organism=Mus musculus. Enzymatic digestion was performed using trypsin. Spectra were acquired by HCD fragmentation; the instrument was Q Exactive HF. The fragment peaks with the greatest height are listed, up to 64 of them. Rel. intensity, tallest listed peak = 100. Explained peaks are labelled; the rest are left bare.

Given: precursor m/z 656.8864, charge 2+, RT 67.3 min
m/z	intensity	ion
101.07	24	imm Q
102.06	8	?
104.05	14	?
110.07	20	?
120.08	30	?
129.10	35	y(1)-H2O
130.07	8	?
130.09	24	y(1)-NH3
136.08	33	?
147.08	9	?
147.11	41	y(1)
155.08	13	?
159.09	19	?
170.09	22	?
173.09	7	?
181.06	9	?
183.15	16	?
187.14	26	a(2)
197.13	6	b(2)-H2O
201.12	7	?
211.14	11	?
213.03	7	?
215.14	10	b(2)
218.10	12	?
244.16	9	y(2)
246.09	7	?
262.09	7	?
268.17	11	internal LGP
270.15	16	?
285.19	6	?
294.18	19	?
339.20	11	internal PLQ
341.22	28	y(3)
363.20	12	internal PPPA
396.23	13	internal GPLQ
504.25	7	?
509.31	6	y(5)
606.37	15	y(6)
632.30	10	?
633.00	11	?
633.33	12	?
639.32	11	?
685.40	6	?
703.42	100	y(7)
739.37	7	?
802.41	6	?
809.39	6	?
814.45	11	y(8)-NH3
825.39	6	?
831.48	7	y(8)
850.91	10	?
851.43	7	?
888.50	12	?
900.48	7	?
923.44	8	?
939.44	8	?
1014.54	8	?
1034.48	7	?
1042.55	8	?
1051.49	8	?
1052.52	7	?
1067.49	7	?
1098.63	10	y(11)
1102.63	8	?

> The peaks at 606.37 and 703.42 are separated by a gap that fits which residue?
The gap is 97.05, which matches proline (P), residue mass 97.05.

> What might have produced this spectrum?
TLGPLQPPPAPPK
Conf.: 99%

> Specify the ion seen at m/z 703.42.
The peak at m/z 703.42 is assigned to y(7), which represents the last 7 residues (PPPAPPK), charge 1+.

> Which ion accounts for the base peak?
Peak m/z 703.42 -> y(7): the last 7 residues (PPPAPPK), charge 1+.

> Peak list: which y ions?
y1, y2, y3, y5, y6, y7, y8 and y11.